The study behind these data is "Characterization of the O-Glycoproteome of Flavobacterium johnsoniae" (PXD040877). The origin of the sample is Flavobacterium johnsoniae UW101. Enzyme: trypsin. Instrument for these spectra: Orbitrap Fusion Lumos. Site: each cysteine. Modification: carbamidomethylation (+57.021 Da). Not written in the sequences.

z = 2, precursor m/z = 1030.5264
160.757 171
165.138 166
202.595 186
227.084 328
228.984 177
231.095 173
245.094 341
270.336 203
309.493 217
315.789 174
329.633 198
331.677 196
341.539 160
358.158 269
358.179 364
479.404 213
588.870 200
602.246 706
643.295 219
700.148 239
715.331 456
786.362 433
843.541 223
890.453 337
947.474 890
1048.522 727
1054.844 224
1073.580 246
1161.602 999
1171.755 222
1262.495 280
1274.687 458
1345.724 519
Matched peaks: 227.084 b2-H2O | 245.094 b2 | 358.158 internal LED | 358.179 b3 | 602.246 b5 | 715.331 b6 | 786.362 b7 | 890.453 y8 | 947.474 y9 | 1048.522 y10 | 1161.602 y11 | 1274.687 y12 | 1345.724 y13
Putative peptide: (ac)-AMLEDIAILTGGTVISEER
Estimated confidence: 90%
Mods: acetylation on the N-terminus | Molecular formula: C88H150N22O32S | Monoisotopic mass: 2059.0507 Da | Precursor error: -6.1 ppm | Bonds covered: 9 of 18 | Source protein: Chaperonin GroEL (groEL, A5FIV1) | Residues: 287-305 | Neutral mass: 2059.038 Da | Order not shown by the fragments: A1-M2, E4-D5, G12-R19